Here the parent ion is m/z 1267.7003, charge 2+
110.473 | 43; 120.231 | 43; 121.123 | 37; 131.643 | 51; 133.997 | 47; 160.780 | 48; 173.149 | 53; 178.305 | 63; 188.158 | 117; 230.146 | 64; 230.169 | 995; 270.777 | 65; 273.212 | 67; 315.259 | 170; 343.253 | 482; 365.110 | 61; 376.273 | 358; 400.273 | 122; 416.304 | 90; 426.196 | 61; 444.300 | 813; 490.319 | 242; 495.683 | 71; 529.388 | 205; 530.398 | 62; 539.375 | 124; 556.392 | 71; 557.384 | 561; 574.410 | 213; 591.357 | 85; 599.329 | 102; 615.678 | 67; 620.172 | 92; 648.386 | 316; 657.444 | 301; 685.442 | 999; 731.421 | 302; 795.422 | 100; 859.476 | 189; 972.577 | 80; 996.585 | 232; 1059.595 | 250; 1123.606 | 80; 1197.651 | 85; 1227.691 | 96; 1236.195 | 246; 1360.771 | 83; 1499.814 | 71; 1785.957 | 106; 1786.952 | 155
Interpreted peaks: 376.27 -> y(1) +K[TMT6plex], 490.32 -> y(2) +N, 591.36 -> y(3) +T, 648.39 -> y(4) +G, 795.42 -> y(5) +M[Oxidation], 1123.61 -> y(8) +SLQ, 343.25 -> b(1) +[TMT6plex]-L, 444.30 -> b(2) +T, 557.38 -> b(3) +L, 685.44 -> b(4) +Q, 996.59 -> b(7) +PVD, 1197.65 -> b(9) +NS, 731.42 -> y(5)-CH4SO, 859.48 -> y(6)-CH4SO, 1059.60 -> y(8)-CH4SO, 1785.96 -> y(15)-CH4SO, 539.38 -> b(3)-H2O, 315.26 -> a(1), 416.30 -> a(2), 529.39 -> a(3), 657.44 -> a(4), 426.20 -> int PVDN, 230.17 -> intact tag, 1786.95 -> y(15)-CH4SO isotope
Best candidate: [TMT6plex]-LTLQPVDNSTISLQM[Oxidation]GTNK[TMT6plex], probability 99%
PTMs: a TMT 6/10/11-plex tag on the N-terminus, oxidation on M15 and a TMT 6/10/11-plex tag on K19 | Mass error: +1.3 ppm | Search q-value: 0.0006 | Residues the ladder does not order: P5-D7, N8-S9, T10-I11, S12-Q14

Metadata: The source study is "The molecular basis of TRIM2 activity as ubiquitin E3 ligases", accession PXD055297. Species listed for the study: Homo sapiens and Mus musculus. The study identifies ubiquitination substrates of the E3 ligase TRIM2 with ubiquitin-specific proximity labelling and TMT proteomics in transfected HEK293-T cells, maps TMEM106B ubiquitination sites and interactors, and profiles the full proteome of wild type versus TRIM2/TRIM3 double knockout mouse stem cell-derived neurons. Sample conditions: method: TMT isobaric labelling, high pH reversed-phase fractionation, nanoLC-MS/MS DDA; fraction: fraction 3. The digestion used trypsin. Spectra were acquired by HCD fragmentation.